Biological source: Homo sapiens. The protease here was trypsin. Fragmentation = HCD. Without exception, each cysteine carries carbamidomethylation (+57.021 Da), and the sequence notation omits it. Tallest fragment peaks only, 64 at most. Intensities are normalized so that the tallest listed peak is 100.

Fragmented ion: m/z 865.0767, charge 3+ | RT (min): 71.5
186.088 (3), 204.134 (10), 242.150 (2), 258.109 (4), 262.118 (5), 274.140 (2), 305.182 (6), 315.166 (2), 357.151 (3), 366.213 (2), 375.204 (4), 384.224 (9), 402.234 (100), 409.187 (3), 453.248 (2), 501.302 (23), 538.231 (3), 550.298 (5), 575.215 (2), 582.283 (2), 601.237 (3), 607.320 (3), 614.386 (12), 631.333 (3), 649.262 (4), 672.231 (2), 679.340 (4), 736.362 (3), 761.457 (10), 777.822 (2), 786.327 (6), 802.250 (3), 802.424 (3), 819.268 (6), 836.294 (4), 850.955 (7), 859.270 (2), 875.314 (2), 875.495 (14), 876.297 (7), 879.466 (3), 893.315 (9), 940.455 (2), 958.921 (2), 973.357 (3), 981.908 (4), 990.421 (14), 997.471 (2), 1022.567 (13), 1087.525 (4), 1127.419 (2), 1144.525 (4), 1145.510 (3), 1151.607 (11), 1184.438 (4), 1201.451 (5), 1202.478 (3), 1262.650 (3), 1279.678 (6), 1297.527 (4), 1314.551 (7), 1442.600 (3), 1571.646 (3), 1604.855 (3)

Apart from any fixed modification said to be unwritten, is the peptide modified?
Yes - dioxidation on W5 and oxidation on M7.

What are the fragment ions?
ion	m/z
y2 +GK	204.134
y3 +T	305.182
y4 +P	402.234
y5 +V	501.302
y6 +I	614.386
y7 +F	761.457
y8 +N	875.495
y9 +F	1022.567
y10 +E	1151.607
y11 +Q	1279.678
y15 2+	802.424
y16 2+ +P	850.955
y17 2+ +G	879.466
b2 +GQ	186.088
b4 +GN	357.151
b5 +W(diox)	575.215
b7 +NM(ox)	836.294
b8 +G	893.315
b12	1201.451
b13 +L	1314.551
b14 +Q	1442.600
b15 +E	1571.646
y4-H2O	384.224
y5-H2O 2+	242.150
y11-NH3	1262.650
y11-H2O 2+	631.333
b6-NH3	672.231
b7-NH3	819.268
b8-H2O	875.314
b8-NH3	876.297
b9-NH3	973.357
b11-NH3	1127.419
b12-NH3	1184.438
b13-NH3	1297.527
int QE	258.109
int FN	262.118
int NFI	375.204
int FNF	409.187
int PGGLQ	453.248
int EFNF	538.231
int PPGGLQ	550.298
int PGGLQE	582.283

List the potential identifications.
* GQGNW(diox)NM(ox)GPPGGLQEFNFIVPTGK (probable, 90%)

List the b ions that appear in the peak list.
b2, b4, b5, b7, b8, b12, b13, b14 and b15.

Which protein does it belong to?
Far upstream element-binding protein 1 (FUBP1, Q96AE4), residues 364 to 387.